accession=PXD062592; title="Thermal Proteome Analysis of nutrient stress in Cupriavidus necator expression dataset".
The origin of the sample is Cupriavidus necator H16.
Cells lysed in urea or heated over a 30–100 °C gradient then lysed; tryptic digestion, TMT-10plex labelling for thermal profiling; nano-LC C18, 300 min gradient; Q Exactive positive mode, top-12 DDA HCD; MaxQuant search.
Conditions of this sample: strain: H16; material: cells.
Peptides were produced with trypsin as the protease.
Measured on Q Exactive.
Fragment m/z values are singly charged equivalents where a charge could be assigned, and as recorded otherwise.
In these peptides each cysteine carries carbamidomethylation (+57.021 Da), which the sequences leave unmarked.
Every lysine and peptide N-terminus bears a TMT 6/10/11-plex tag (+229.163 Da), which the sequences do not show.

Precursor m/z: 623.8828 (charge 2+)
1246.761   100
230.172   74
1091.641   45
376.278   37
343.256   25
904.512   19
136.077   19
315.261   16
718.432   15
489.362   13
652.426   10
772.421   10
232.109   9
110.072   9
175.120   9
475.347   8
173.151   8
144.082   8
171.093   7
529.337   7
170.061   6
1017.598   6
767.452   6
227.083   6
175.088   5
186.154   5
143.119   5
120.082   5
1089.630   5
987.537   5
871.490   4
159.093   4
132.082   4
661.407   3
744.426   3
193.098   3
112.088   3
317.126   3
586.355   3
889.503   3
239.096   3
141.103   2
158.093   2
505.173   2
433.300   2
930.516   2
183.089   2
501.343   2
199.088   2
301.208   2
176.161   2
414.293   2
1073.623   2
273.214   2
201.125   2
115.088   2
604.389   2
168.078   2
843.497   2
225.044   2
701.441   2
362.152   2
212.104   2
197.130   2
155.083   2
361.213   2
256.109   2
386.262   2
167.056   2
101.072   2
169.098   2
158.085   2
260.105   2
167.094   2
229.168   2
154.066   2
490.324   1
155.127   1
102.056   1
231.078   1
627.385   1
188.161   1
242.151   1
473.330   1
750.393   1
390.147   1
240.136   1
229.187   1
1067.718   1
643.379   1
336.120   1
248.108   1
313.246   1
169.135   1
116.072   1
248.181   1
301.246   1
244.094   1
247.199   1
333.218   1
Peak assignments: y_1 +K (376.28), y_2 +V (475.35), y_3 +E (604.39), y_4 +G (661.41), y_5 +G (718.43), y_6 +W (904.51), b_1 +L (343.26), b_2 +W (529.34), b_3 +G (586.36), b_4 +G (643.38), b_5 +E (772.42), b_6 +V (871.49), a_1 (315.26), a_2 (501.34), a_5 (744.43), a_6 (843.50), prec (1246.76), int. GGE (244.09), imm E (102.06), imm W (159.09), tag ion (230.17)
Top hit: LWGGEVK
Estimated probability: 99%
Modified residues: only the fixed ones
Elemental formula: C53[13C]8H97N11[15N]2O14
Theoretical neutral mass: 1245.7487 Da
Bond coverage: 6 of 6
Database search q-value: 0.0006
Organism: Cupriavidus necator